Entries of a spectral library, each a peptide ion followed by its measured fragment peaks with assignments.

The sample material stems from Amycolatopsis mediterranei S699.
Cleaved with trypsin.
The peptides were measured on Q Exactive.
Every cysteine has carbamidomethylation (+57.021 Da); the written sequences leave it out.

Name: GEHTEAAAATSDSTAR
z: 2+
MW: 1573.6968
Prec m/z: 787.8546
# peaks
110.071[647] "imm(H)"
156.077[86]
159.759[65]
175.119[100] "y1"
183.913[63]
209.209[229]
239.113[130] "HT internal"
306.120[367] "b3-H2O"
324.128[726] "b3"
397.180[73] "a4"
408.168[96]
425.178[390] "b4"
434.234[381] "y4"
536.211[249] "b5-H2O"
554.219[322] "b5"
558.163[71]
607.248[65] "b6-H2O"
608.243[108]
613.998[207]
625.258[255] "b6"
636.292[95] "y6"
685.801[73]
686.320[688]
689.040[73]
690.122[71]
695.322[594]
696.294[130] "b7"
697.296[225]
711.513[80]
737.338[238] "y7"
738.341[252]
761.832[84]
763.958[217]
767.326[113] "b8"
770.338[80]
770.840[129]
779.347[999] "p-NH3++"
789.473[231]
808.379[343] "y8"
809.384[467]
839.357[77]
879.416[531] "y9"
880.415[712]
950.452[528] "y10"
951.465[684]
952.444[89]
1021.494[401] "y11"
1022.496[826]
1150.525[253] "y12"
1151.534[882]
1234.565[72] "y13-NH3"
1251.562[272]
1252.585[1000]
Probability: 99%

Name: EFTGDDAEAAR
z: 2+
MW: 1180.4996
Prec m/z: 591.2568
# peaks
84.045[91] "imm(E-H2O)"
84.081[117]
86.097[38]
102.055[60] "a1"
120.081[380] "imm(F)"
129.102[727]
131.081[49] "TG-CO internal"
158.092[39] "y1-NH3"
159.076[171] "TG internal"
175.119[223] "y1"
178.053[53]
186.091[68]
204.101[47]
204.134[45]
208.363[49]
210.025[97]
210.124[41]
221.128[50]
229.128[38] "y2-NH3"
231.112[418]
246.156[130] "y2"
249.123[1000] "a2"
254.150[33]
256.093[20] "TGD-H2O internal"
259.107[216] "b2-H2O"
274.103[179] "TGD internal"
277.117[177] "b2"
288.082[37] "GDD internal"
300.165[41] "y3-NH3"
314.150[78]
317.192[326] "y3"
332.159[37]
342.144[142]
360.155[185] "b3-H2O"
371.119[39]
371.171[128]
389.129[89] "TGDD internal"
398.166[37]
399.163[92]
417.174[38] "b4-H2O"
446.235[297] "y4"
453.199[46] "y9++"
456.742[36]
514.192[83]
517.272[558] "y5"
520.789[74]
596.264[20]
614.289[32] "y6-H2O"
629.221[81]
632.298[619] "y6"
681.354[21]
709.346[37]
714.379[216]
729.316[41] "y7-H2O"
747.324[400] "y7"
786.336[49] "y8-H2O"
787.328[50]
804.346[832] "y8"
815.424[61]
887.376[47] "y9-H2O"
894.464[34]
905.393[819] "y9"
912.477[394]
915.377[20]
Probability: 99%

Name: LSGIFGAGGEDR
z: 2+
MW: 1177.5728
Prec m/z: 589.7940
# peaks
84.045[18] "imm(E-H2O)"
84.081[22]
86.097[653] "imm(L/I)"
87.055[16]
102.055[40] "imm(E)"
110.072[34]
120.081[234] "imm(F)"
129.102[83]
143.118[174] "GI-CO internal"
155.081[25]
158.092[16] "y1-NH3"
159.076[16]
171.113[23] "GI internal"
173.092[16]
173.129[103] "a2"
175.118[201] "y1"
178.053[154]
183.113[54] "b2-H2O"
187.108[40]
188.071[15]
189.998[16]
197.128[45]
201.123[139] "b2"
205.097[21] "FG internal"
210.025[90]
215.139[94]
219.113[16]
221.128[22]
230.150[56] "a3"
233.166[50]
240.134[319] "b3-H2O"
243.133[17]
249.123[55]
258.144[257] "b3"
277.118[56]
290.146[67] "y2"
325.224[26]
343.233[253] "a4"
345.222[22]
348.157[18]
371.228[55] "b4"
404.680[20] "y8++"
405.215[52] "SGIF internal"
476.206[19] "y4"
490.305[20]
492.256[55]
518.302[17]
533.231[198] "y5"
580.771[18]
604.268[118] "y6"
661.288[660] "y7"
688.382[20]
717.346[77]
743.417[72]
745.395[24]
808.357[1000] "y8"
830.432[19]
832.423[46]
864.423[21]
901.468[54]
903.469[16]
921.439[38] "y9"
978.458[164] "y10"
1065.494[133] "y11"
Probability: 99%